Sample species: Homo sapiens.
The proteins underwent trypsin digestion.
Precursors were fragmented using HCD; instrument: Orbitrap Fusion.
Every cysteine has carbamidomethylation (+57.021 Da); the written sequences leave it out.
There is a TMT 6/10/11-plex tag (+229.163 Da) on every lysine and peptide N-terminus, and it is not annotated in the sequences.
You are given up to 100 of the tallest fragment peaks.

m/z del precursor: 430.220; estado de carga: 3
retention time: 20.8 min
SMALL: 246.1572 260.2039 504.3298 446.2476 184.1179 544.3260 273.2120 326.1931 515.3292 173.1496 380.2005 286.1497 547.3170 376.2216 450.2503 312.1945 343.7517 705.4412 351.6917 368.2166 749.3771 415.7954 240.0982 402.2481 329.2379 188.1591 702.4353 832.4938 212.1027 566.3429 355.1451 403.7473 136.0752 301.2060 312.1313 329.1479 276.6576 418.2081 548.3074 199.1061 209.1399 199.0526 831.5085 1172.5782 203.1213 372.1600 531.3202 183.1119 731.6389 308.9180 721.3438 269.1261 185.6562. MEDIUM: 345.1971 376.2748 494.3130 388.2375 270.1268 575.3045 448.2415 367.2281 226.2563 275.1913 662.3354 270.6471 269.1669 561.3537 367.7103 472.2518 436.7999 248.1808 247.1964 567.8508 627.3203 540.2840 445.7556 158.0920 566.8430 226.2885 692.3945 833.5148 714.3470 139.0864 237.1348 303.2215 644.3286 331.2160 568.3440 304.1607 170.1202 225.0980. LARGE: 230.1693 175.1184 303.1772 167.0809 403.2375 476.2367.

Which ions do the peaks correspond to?
175.1184 [y1 +R], 304.1607 [y2 +E], 540.2840 [y4 +HV], 270.6471 [y4 2+], 627.3203 [y5 +S], 714.3470 [y6 +S], 345.1971 [b1 +D], 476.2367 [b2 +M], 575.3045 [b3 +V], 662.3354 [b4 +S], 158.0920 [y1-NH3], 286.1497 [y2-H2O], 644.3286 [b4-H2O], 448.2415 [a2], 312.1313 [internal SSH], 230.1693 [whole tag]

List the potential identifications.
DMVSSHVER
Assignment confidence: 0.99

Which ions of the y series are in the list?
y1, y2, y4, y5 and y6.